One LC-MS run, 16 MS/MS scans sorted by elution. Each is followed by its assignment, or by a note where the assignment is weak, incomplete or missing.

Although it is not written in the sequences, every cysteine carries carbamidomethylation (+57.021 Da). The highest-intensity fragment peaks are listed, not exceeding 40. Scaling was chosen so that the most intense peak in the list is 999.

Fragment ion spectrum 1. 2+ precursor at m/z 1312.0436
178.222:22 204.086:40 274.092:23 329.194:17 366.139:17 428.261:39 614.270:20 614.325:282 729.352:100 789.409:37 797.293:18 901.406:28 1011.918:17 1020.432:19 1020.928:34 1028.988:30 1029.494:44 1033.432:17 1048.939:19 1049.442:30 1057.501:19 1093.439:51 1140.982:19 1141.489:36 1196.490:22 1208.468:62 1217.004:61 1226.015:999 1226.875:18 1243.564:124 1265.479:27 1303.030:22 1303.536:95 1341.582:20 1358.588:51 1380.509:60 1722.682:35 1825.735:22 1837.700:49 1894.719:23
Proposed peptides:
  GDP[Oxidation]GPSGP[Oxidation]P[Oxidation]GP[Oxidation]P[Oxidation]GDDGERGDDGEVGPR: 0.40
Peak annotations: 329.194 y3, 428.261 y4, 614.325 y6, 729.352 y7, 901.406 y9, 1011.918 y20-17^2+, 1020.432 y20^2+, 1020.928 y20^2+ 13C, 1048.939 y21^2+, 1049.442 y21^2+ 13C, 1057.501 y10, 1093.439 b12, 1140.982 y23^2+, 1141.489 y23^2+ 13C, 1217.004 y25-18^2+, 1226.015 y25^2+, 1243.564 y12, 1265.479 b14, 1303.030 precursor-18^2+, 1303.536 precursor-17^2+, 1358.588 y13, 1380.509 b15, 1722.682 b18, 1894.719 b20

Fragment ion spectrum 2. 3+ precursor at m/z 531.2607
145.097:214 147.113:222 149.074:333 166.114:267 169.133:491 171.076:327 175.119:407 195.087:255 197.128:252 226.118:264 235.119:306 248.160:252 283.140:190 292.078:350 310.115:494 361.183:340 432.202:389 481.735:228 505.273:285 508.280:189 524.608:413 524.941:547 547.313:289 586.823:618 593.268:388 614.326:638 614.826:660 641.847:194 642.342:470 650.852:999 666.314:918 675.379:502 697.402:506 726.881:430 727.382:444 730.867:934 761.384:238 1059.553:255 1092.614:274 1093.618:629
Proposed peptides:
  MCQIGSSNRNPVTK: 0.90
Peak annotations: 147.113 y1, 248.160 y2, 292.078 b2, 586.823 y11^2+, 641.847 y12-18^2+, 642.342 y12-17^2+, 650.852 y12^2+, 697.402 y6-17, 730.867 y13^2+, 1059.553 y10

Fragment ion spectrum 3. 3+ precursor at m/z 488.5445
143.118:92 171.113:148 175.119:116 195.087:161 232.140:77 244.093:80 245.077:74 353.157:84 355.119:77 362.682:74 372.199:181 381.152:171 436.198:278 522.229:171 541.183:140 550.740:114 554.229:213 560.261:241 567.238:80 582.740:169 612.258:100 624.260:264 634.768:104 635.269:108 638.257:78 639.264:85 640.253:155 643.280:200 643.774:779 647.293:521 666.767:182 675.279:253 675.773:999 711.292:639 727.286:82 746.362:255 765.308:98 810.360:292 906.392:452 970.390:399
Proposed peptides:
  IGQ[Deamidated]GHCVSGMGM[Oxidation]GR: 0.95
Peak annotations: 143.118 a2, 171.113 b2, 175.119 y1, 195.087 int. GH, 232.140 y2, 244.093 int. GQ[Deamidated]G, 355.119 int. GHC, 372.199 y4-64, 381.152 int. GQ[Deamidated]GH, 436.198 y4, 522.229 y10-64^2+, 550.740 y11-64^2+, 554.229 y10^2+, 560.261 y6-64, 567.238 y5, 582.740 y11^2+, 624.260 y6, 638.257 y12-18^2+, 643.774 y13-64^2+, 647.293 y7-64, 666.767 y13-18^2+, 675.773 y13^2+, 711.292 y7, 746.362 y8-64, 810.360 y8, 906.392 y9-64, 970.390 y9

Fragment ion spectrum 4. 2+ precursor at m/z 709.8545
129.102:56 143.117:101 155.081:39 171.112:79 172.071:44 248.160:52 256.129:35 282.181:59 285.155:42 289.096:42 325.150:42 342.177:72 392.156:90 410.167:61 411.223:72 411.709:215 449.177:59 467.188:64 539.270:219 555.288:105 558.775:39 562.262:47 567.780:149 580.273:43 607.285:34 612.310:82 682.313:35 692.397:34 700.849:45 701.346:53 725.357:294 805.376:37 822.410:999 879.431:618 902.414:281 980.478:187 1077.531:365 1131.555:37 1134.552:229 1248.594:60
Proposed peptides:
  GLNGPTGPP[Oxidation]GPP[Oxidation]GP[Oxidation]R: 0.40
  GLNGPTGPP[Oxidation]GP[Oxidation]P[Oxidation]GPR: 0.35
Too few site-determining ions to place the modification firmly.
Peak annotations for the first candidate: 143.117 a2, 155.081 int. GP, 171.112 b2, 172.071 int. NG, 256.129 int. GPT, 285.155 b3, 325.150 b4-17, 342.177 b4, 411.709 y8^2+, 539.270 y11^2+, 555.288 y5, 558.775 y12-18^2+, 567.780 y12^2+, 580.273 b7-17, 612.310 y6, 700.849 precursor-18^2+, 701.346 precursor-17^2+, 725.357 y7, 805.376 y8-17, 822.410 y8, 879.431 y9, 980.478 y10, 1077.531 y11, 1134.552 y12, 1248.594 y13

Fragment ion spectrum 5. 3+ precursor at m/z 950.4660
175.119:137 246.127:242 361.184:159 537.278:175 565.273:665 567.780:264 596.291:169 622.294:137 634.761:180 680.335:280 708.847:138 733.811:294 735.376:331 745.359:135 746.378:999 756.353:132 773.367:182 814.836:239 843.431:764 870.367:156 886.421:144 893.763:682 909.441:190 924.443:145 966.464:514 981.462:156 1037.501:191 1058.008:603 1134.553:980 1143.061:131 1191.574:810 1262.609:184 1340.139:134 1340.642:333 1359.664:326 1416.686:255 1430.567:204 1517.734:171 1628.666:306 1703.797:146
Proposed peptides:
  GIP[Oxidation]GSHGLP[Oxidation]GP[Oxidation]KGETGPAGP[Oxidation]AGYP[Oxidation]GAKGER: 0.35
Peak annotations: 175.119 y1, 361.184 y3, 537.278 a6, 565.273 b6, 567.780 y11^2+, 596.291 y12^2+, 622.294 b7, 680.335 y14^2+, 708.847 y15^2+, 735.376 b8, 893.763 y28^3+, 1058.008 y22^2+, 1134.553 y11, 1143.061 y24^2+, 1191.574 y12, 1262.609 y13, 1340.139 y28^2+, 1340.642 y28^2+ 13C, 1359.664 y14, 1416.686 y15, 1517.734 y16, 1703.797 y18

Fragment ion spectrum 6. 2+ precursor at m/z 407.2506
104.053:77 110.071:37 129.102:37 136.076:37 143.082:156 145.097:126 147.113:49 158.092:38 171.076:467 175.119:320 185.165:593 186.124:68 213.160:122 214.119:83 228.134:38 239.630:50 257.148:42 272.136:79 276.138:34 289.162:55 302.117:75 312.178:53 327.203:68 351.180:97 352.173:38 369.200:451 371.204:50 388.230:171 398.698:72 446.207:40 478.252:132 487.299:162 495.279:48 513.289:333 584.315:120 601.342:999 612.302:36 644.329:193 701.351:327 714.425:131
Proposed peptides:
  VINVVNR: 0.99
Peak annotations: 158.092 y1-17, 175.119 y1, 185.165 a2, 186.124 int. NV-28, 213.160 b2, 214.119 int. NV, 228.134 int. IN, 272.136 y2-17, 289.162 y2, 327.203 b3, 371.204 y3-17, 388.230 y3, 487.299 y4, 584.315 y5-17, 601.342 y5, 714.425 y6

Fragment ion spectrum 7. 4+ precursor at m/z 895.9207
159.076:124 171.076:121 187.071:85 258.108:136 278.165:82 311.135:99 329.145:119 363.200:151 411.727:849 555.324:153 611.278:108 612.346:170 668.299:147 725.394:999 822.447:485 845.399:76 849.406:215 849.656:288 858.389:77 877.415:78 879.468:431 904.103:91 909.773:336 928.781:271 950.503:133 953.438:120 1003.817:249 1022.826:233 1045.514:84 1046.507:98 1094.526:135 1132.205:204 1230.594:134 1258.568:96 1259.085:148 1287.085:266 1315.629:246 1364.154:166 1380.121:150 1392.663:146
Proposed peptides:
  GEP[Oxidation]GSAGPQGPP[Oxidation]GPSGEEGKRGPNGEAGSAGPP[Oxidation]GPP[Oxidation]GLR: 0.30
Peak annotations: 159.076 a2, 171.076 int. P[Oxidation]G, 187.071 b2, 258.108 int. P[Oxidation]GS, 278.165 y5^2+, 329.145 int. P[Oxidation]GSA, 363.200 y7^2+, 411.727 y8^2+, 555.324 y5, 612.346 y6, 725.394 y7, 822.447 y8, 849.406 y37^4+, 849.656 y37^4+ 13C, 877.415 y28^3+, 879.468 y9, 909.773 y29^3+, 928.781 y30^3+, 950.503 y10, 1003.817 y32^3+, 1022.826 y33^3+, 1045.514 y22^2+, 1046.507 y34^3+, 1094.526 y36^3+, 1132.205 y37^3+, 1230.594 y26^2+, 1315.629 y28^2+, 1364.154 y29^2+, 1380.121 b31^2+, 1392.663 y30^2+

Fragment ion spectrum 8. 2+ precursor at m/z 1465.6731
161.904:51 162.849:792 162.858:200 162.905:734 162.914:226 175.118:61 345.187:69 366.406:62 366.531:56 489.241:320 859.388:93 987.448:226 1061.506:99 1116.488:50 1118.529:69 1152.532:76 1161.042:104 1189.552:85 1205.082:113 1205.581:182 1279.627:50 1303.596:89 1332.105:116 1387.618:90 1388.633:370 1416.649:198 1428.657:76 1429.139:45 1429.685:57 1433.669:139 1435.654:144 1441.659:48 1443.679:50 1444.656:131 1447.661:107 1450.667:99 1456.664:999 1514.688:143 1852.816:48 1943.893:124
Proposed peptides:
  GPP[Oxidation]GPMGP[Oxidation]PGLAGP[Oxidation]PGESGREGAP[Oxidation]GAEGSP[Oxidation]GR: 0.30
Peak annotations: 175.118 y1, 345.187 y3, 489.241 y5, 859.388 y9, 987.448 y11, 1061.506 b12, 1116.488 y12, 1118.529 b13, 1152.532 y25-17^2+, 1161.042 y25^2+, 1189.552 y26^2+, 1303.596 y28^2+, 1332.105 y29^2+, 1388.633 y30^2+, 1416.649 y15, 1428.657 y31-17^2+, 1456.664 precursor-18^2+, 1514.688 b17, 1852.816 y20-17, 1943.893 b21

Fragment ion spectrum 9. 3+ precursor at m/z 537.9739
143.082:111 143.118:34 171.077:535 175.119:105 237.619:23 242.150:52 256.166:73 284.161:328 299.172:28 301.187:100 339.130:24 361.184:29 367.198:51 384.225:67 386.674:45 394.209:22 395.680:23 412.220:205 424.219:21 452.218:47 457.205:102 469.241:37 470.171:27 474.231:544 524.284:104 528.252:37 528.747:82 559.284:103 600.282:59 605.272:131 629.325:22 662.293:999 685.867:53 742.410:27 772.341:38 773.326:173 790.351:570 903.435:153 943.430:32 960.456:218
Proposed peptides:
  KIIDELNVKPEGTR: 0.70
Peak annotations: 175.119 y1, 559.284 y5, 629.325 y11^2+, 685.867 y12^2+, 742.410 y13^2+

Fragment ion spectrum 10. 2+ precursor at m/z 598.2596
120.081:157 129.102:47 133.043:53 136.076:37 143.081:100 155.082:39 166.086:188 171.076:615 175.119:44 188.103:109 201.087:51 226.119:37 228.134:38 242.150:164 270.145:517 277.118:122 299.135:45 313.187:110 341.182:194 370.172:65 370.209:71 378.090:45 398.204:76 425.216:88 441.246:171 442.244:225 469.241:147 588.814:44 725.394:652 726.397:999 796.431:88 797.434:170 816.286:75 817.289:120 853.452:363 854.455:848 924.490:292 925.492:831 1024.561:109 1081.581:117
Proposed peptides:
  VDAQDETAAEF: 0.60
Peak annotations: 120.081 immonium F, 166.086 y1, 277.118 y2-18

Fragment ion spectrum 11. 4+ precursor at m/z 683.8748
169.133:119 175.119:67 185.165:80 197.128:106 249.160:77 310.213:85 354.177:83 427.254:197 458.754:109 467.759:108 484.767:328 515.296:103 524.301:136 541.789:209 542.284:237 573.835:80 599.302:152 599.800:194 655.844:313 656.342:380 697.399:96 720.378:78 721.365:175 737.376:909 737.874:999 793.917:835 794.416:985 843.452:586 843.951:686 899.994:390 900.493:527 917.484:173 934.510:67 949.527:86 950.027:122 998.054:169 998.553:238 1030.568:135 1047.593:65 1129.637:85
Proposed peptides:
  QQKPGQAPVLVIYGKNNRPSGIPDR: 0.90
Peak annotations: 169.133 int. PV-28, 175.119 y1, 197.128 int. PV, 310.213 int. PVL, 354.177 int. PGQA, 458.754 b9-18^2+, 467.759 b9^2+, 515.296 b10-18^2+, 524.301 b10^2+, 573.835 b11^2+, 655.844 y12^2+, 656.342 y12^2+ 13C, 720.378 b7-18, 721.365 b7-17, 737.376 y13^2+, 737.874 y13^2+ 13C, 793.917 y14^2+, 794.416 y14^2+ 13C, 843.452 y15^2+, 843.951 y15^2+ 13C, 899.994 y16^2+, 900.493 y16^2+ 13C, 917.484 b9-17, 934.510 b9, 949.527 y17^2+, 950.027 y17^2+ 13C, 998.054 y18^2+, 998.553 y18^2+ 13C, 1030.568 b10-17, 1047.593 b10, 1129.637 b11-17

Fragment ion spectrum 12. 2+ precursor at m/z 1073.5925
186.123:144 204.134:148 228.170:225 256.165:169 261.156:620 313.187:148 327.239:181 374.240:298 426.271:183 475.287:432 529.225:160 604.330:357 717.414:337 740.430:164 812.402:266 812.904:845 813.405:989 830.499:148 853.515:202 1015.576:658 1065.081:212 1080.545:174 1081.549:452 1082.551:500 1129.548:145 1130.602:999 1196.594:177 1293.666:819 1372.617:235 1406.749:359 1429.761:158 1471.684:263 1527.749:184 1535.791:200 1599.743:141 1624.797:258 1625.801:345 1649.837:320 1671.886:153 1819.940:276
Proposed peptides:
  VKVGLNELYN[Deamidated]GQILETIGGK: 0.99
Peak annotations: 186.123 y2-18, 204.134 y2, 228.170 b2, 261.156 y3, 327.239 b3, 374.240 y4, 475.287 y5, 604.330 y6, 717.414 y7, 740.430 b7, 830.499 y8, 853.515 b8, 1015.576 y10, 1065.081 precursor-17^2+, 1130.602 y11, 1293.666 y12, 1406.749 y13, 1429.761 b13, 1535.791 y14, 1649.837 y15, 1671.886 b15, 1819.940 y17

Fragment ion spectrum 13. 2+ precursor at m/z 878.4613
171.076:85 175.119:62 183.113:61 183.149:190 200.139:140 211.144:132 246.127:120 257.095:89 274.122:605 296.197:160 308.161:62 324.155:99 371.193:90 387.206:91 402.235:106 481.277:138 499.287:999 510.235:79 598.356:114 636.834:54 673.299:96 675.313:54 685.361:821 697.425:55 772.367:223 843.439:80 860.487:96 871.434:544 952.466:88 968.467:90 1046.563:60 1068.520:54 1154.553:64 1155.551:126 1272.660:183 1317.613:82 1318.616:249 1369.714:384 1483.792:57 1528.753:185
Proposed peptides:
  ICLPPEWYVVPPGTK: 0.99
Peak annotations: 183.149 int. LP-28, 211.144 int. LP, 246.127 a2, 274.122 b2, 296.197 int. VVP, 324.155 int. PPE, 387.206 b3, 402.235 y4, 481.277 y5-18, 499.287 y5, 510.235 int. PPEW, 598.356 y6, 636.834 y11^2+, 673.299 int. PPEWY, 675.313 int. PEWYV, 685.361 y12^2+, 697.425 y7, 772.367 int. PPEWYV, 860.487 y8, 1046.563 y9, 1272.660 y11, 1369.714 y12

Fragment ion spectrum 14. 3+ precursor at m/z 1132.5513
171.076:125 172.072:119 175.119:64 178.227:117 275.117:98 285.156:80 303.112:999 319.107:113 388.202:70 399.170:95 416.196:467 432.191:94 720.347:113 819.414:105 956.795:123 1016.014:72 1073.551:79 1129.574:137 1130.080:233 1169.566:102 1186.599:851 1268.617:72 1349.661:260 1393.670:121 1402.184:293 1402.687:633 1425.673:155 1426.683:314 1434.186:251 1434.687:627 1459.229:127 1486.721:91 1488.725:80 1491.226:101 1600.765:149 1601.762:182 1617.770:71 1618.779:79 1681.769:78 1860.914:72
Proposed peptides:
  NGMIIPSM[Oxidation]YN[Deamidated]NLGLFINHYPNGVVTVNCAR: 0.55
  NGMIIP[Oxidation]SMYN[Deamidated]NLGLFINHYPNGVVTVNCAR: 0.30
  NGMIIPSM[Oxidation]YNN[Deamidated]LGLFINHYPNGVVTVNCAR: 0.15
Too few site-determining ions to place the modification firmly.
Peak annotations for the first candidate: 172.072 b2, 175.119 y1, 275.117 a3, 285.156 int. NLG, 303.112 b3, 388.202 a4, 399.170 b4-17, 416.196 b4, 432.191 int. YPNG, 720.347 y6, 819.414 y7, 1016.014 y18^2+, 1129.574 y20^2+, 1130.080 y20^2+ 13C, 1169.566 y11-17, 1186.599 y11, 1268.617 y22^2+, 1349.661 y12, 1402.184 y25-64^2+, 1402.687 y25-64^2+ 13C, 1425.673 y25-17^2+, 1434.186 y25^2+, 1434.687 y25^2+ 13C, 1486.721 y13, 1600.765 y14, 1601.762 y14 13C, 1860.914 y16

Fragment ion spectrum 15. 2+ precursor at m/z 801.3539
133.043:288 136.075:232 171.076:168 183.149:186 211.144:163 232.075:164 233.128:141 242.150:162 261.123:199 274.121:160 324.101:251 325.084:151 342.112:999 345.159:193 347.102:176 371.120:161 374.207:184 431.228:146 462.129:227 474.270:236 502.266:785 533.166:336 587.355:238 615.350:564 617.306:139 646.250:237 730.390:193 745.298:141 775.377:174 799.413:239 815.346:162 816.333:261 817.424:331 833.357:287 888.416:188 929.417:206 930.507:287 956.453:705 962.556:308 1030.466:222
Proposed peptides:
  ADDCALPYLGAICY: 0.80
Peak annotations: 133.043 immonium C(cam), 136.075 immonium Y, 242.150 int. LGA, 324.101 y2-18, 342.112 y2, 345.159 int. CAL, 347.102 int. DCA, 374.207 int. LPY, 431.228 int. PYLG, 462.129 b4, 502.266 int. PYLGA, 533.166 b5, 615.350 int. PYLGAI, 646.250 b6, 956.453 y8

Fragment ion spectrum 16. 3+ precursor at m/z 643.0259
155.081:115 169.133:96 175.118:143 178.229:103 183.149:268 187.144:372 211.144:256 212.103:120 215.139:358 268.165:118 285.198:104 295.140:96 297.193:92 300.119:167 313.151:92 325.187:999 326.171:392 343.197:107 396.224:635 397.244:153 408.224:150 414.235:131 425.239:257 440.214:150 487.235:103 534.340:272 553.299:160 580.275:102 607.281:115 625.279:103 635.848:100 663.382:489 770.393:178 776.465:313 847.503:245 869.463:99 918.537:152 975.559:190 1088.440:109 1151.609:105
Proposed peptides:
  TLLGGPTPNTGAALEFVLR: 0.90
Peak annotations: 175.118 y1, 187.144 a2, 212.103 int. GGP, 215.139 b2, 295.140 int. TPN-18, 313.151 int. TPN, 325.187 int. LGGP, 534.340 y4, 635.848 y12-17^2+, 663.382 y5, 776.465 y6, 847.503 y7, 918.537 y8, 975.559 y9, 1151.609 b13

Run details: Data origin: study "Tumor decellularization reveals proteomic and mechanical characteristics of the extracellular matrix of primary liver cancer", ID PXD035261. Sample species: Homo sapiens. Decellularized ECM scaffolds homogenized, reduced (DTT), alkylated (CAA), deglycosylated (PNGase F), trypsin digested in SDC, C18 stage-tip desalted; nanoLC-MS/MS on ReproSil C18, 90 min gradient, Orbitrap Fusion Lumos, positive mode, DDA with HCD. The peptides come from proteins digested with trypsin. Instrument and fragmentation method: Orbitrap Fusion Lumos, HCD.